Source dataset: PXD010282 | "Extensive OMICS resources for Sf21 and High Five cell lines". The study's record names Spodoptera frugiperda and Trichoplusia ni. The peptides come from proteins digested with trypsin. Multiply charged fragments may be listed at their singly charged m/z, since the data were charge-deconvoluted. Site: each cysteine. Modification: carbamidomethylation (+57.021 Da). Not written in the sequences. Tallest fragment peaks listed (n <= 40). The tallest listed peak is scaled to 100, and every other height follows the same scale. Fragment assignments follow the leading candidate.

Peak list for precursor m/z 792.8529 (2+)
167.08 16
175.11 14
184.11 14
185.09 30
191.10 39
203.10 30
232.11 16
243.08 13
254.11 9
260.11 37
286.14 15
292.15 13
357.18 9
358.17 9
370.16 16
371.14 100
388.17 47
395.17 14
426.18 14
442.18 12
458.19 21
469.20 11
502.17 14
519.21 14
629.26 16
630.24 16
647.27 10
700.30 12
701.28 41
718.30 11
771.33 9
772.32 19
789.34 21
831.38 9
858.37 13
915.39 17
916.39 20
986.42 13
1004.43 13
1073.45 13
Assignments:
mz,ion
191.10,y2 +TA
292.15,y3 +T
260.11,b2 +QM
388.17,b3 +Q
519.21,b4 +M
647.27,b5 +Q
718.30,b6 +A
789.34,b7 +A
1004.43,b10 +SGA
243.08,b2-NH3
370.16,b3-H2O
371.14,b3-NH3
502.17,b4-NH3
629.26,b5-H2O
630.24,b5-NH3
700.30,b6-H2O
701.28,b6-NH3
771.33,b7-H2O
772.32,b7-NH3
858.37,b8-H2O
915.39,b9-H2O
986.42,b10-H2O
1073.45,b11-H2O
232.11,a2
175.11,int(TT-CO)
185.09,int(TT-H2O)
203.10,int(TT)
358.17,int(QAAS)
Suggested sequence: QMQMQAASGASTTTTA - confident, 99%
Modifications: none
Calculated mass: 1583.6920 Da
Explained intensity: 79%
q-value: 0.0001
Protein match: Septin (LOC113502968, A0A7E5WJQ3)
Protein's organism: Trichoplusia ni
Neutral mass: 1583.691 Da
Residues whose order the peaks leave open: Q1-M2, S8-A10, S11-T13, T15-A16